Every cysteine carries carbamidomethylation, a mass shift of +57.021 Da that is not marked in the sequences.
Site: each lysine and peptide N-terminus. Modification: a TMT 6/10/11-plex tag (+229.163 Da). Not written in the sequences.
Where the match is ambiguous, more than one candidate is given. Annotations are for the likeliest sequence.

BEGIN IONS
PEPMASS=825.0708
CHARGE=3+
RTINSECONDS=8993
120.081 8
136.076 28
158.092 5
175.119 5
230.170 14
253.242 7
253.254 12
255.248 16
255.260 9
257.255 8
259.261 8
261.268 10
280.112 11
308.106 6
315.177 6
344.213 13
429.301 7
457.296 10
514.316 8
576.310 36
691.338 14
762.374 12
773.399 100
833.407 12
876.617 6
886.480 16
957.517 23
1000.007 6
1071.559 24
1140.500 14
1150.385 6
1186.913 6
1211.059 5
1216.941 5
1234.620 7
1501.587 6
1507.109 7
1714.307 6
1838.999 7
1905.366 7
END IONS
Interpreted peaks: 175.119 (y1 +R), 576.310 (y6), 691.338 (y7 +N[+0.9840]), 762.374 (y8 +A), 833.407 (y9 +A), 1140.500 (y11 +CF), 344.213 (b1 +N), 457.296 (b2 +I), 514.316 (b3 +G), 773.399 (b6 +SGD), 886.480 (b7 +I), 957.517 (b8 +A), 1071.559 (b9 +N), 1234.620 (b10 +Y), 158.092 (y1-17), 315.177 (y3-18), 429.301 (a2), 280.112 (internal CF-28), 308.106 (internal CF), 120.081 (Imm-F), 136.076 (Imm-Y), 230.170 (intact tag)
Rank 1: NIGSGDIANYVCFAAN[+0.9840]SVGTGR (confident, 99%)
Theoretical neutral mass: 2472.1906 Da
Precursor mass error: -0.0 ppm
Matched intensity: 73%
Cleavages seen: 14 of 21
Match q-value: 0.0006
Neutral mass: 2472.191 Da

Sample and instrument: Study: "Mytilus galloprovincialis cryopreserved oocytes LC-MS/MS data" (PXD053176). The origin of the sample is Mytilus galloprovincialis. Experimental condition: material: oocytes; multiplexed conditions: seawater control, DMSO 1.5 M, ethylene glycol 1.5 M, each cryoprotectant with flash freezing or monitored slow freezing; fraction: 4. Digestion protease: trypsin. Data acquired on LTQ Orbitrap Elite.